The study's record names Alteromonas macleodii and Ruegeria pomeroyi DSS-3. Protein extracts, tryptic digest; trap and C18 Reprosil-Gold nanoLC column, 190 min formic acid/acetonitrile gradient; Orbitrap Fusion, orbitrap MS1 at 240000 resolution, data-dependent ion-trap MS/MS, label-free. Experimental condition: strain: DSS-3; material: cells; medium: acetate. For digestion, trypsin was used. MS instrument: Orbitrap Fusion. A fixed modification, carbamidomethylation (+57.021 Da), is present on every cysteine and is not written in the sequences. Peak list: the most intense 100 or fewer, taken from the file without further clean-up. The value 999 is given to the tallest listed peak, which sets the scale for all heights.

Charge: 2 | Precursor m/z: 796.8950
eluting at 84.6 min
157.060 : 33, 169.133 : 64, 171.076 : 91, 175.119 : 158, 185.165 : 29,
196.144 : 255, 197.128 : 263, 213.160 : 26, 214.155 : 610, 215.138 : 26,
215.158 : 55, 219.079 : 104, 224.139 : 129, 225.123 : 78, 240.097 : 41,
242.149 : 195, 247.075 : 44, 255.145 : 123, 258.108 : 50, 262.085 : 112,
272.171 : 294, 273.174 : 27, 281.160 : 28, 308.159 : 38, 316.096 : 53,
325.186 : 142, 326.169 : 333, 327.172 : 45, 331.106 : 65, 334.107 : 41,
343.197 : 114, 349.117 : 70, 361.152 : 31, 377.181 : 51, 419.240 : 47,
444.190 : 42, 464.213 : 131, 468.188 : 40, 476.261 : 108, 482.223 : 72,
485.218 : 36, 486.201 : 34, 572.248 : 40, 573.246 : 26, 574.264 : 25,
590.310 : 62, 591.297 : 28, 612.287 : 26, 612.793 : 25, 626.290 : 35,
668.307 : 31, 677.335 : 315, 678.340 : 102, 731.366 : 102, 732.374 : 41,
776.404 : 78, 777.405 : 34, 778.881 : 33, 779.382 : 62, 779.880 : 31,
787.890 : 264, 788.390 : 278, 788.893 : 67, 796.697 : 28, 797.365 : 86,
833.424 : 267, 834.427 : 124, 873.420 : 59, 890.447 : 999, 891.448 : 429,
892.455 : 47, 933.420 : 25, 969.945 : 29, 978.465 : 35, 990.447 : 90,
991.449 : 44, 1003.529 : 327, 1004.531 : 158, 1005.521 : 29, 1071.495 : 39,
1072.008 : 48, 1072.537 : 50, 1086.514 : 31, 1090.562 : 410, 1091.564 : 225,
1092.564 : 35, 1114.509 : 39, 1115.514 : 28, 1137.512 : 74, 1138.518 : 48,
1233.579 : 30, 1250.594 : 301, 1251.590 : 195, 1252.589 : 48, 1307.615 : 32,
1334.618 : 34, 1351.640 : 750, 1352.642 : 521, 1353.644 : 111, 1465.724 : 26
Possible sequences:
#1 QITCSLGGVSNGFPR [confident, 99%]
Modifications: only the fixed ones | Formula: C67H109N21O22S | Calculated mass: 1591.7777 Da | Mass error: -1.4 ppm | Intensity explained: 79% | Protein: Formate--tetrahydrofolate ligase (fhs1, Q5LNV0) | Position in protein: 178-192 | Species: Ruegeria pomeroyi | Measured neutral mass: 1591.775 Da | Order not shown by the fragments: Q1-I2
Fragment assignments:
175.119: y1
197.128: internal-IT-H2O
214.155: a2
215.138: internal-IT
215.158: a2 M+1
224.139: b2-H2O
225.123: b2-NH3
242.149: b2
255.145: y2-NH3
262.085: internal-TC
272.171: y2
273.174: y2 M+1
325.186: b3-H2O
326.169: b3-NH3
327.172: b3-NH3 M+1
331.106: internal-TCS-H2O
343.197: b3
349.117: internal-TCS
361.152: internal-CSL
419.240: y3
476.261: y4
485.218: b4-H2O
486.201: b4-NH3
572.248: b5-H2O
573.246: b5-H2O M+1
590.310: y5
677.335: y6
678.340: y6 M+1
776.404: y7
777.405: y7 M+1
787.890: precursor-H2O++
788.390: precursor-H2O++ M+1
788.893: precursor-H2O++ M+2
833.424: y8
834.427: y8 M+1
873.420: y9-NH3
890.447: y9
891.448: y9 M+1
892.455: y9 M+2
1003.529: y10
1004.531: y10 M+1
1090.562: y11
1091.564: y11 M+1
1092.564: y11 M+2
1250.594: y12
1251.590: y12 M+1
1252.589: y12 M+2
1334.618: y13-NH3
1351.640: y13
1352.642: y13 M+1
1353.644: y13 M+2
Further peaks fit a co-eluting peptide: DMSVQNRPWHFGSDGSSPIDR [z=3] - b2 247.075, b3 334.107, y7 731.366, y9 933.420, y10 990.447, b9 1114.509, y11 1137.512